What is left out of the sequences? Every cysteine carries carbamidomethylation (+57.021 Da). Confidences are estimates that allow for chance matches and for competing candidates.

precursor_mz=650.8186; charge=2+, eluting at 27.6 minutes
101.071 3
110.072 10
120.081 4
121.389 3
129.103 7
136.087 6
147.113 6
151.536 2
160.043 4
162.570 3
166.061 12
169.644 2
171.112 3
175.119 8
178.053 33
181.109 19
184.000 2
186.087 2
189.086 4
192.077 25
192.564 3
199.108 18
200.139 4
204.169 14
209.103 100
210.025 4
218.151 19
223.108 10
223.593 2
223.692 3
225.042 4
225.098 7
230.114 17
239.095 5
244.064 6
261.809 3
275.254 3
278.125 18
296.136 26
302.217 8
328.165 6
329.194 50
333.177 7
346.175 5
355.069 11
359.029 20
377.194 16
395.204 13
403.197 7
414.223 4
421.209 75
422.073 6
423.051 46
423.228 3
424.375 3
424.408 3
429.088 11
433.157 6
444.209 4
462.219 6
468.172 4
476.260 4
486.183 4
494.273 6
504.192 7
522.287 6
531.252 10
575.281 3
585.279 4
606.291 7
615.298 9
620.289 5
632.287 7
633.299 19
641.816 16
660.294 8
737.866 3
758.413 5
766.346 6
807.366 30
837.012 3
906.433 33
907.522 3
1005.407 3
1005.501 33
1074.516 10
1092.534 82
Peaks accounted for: 110.072: imm(H) | 120.081: imm(F) | 175.119: y(1) | 181.109: a(2) | 209.103: b(2) | 225.098: int. HS | 278.125: b(3)-H2O | 296.136: b(3) | 329.194: y(3) | 377.194: b(4)-H2O | 395.204: b(4) | 476.260: b(5)-H2O | 494.273: b(5) | 531.252: y(5) | 606.291: y(11)-H2O++ | 615.298: y(11)++ | 641.816: parent-H2O++ | 660.294: y(6) | 807.366: y(7) | 906.433: y(8) | 1005.501: y(9) | 1074.516: y(10)-H2O | 1092.534: y(10)
Sequences that fit:
1. AHSVVFESDGPR | very high
Mods: none
Molecular formula: C56H85N17O19
Mass error: +1.4 ppm
Explained intensity: 49%
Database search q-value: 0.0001
From protein: Zinc finger protein 516 (ZNF516, Q92618)
Protein positions: 1119-1130
Residues whose order the peaks leave open: S8-D9, G10-P11

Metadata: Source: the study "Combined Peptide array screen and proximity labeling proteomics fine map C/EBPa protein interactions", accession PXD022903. Sample from Homo sapiens. The study maps protein interactions of the transcription factor C/EBPα in myeloid cells, combining peptide array pulldowns (PRISMA) with BioID proximity labeling. In BioID, NB4 cells expressing doxycycline-inducible C/EBPα fused to the BirA* biotin ligase (isoforms p42, p30, and an arginine-to-leucine mutant of p30) are compared with cells expressing the ligase only or with non-induced cells. Recorded for this sample: strain: NB4; material: cells; extract: neutravidin pulldown of biotinylated proteins; method: BioID, label-free DDA, Q Exactive HF-X. Peptides were generated by digestion with trypsin. Fragmentation: HCD.